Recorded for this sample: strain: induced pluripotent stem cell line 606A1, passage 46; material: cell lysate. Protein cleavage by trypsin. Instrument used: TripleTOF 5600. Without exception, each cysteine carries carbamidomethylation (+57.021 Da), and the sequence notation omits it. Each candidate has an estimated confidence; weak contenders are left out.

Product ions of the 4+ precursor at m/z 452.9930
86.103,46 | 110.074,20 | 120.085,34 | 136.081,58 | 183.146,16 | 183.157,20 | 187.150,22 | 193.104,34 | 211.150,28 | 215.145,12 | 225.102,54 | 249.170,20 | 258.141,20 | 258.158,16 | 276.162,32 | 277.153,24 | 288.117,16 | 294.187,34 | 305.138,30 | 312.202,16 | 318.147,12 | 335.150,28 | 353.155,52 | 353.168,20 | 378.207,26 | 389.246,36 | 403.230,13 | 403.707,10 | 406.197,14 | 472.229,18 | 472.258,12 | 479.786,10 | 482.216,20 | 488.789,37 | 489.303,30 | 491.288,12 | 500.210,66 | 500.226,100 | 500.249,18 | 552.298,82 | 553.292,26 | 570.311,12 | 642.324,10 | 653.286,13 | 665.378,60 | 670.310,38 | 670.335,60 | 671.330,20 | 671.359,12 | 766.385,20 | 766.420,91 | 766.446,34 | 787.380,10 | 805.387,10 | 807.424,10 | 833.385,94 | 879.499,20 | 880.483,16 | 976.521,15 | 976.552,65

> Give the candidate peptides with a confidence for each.
HSQFIGYPITLYLEK
Estimated confidence: probable
Alternatives: none found

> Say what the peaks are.
y3 (389.246), y4 (552.298), y5 (665.378), y6 (766.446), y8 (976.552), y8(2+) (488.789), y9(2+) (570.311), b2 (225.102), b3 (353.155), b4 (500.226), b6 (670.335), b7 (833.385), y2-H2O (258.141), y8-H2O(2+) (479.786), b3-H2O (335.150), b4-H2O (482.216), a4 (472.229), int LY (277.153), int GYP (318.147), int YLE (406.197), int ITLY (491.288), H immonium (110.074)

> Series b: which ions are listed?
b2, b3, b4, b6 and b7.

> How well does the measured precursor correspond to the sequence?
Theoretical m/z = 452.9950, thus error = -4.4 ppm.

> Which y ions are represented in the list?
y3, y4, y5, y6, y8 and y9.

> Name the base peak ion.
It is b4 at m/z 500.226: the first 4 residues (HSQF), charge 1+.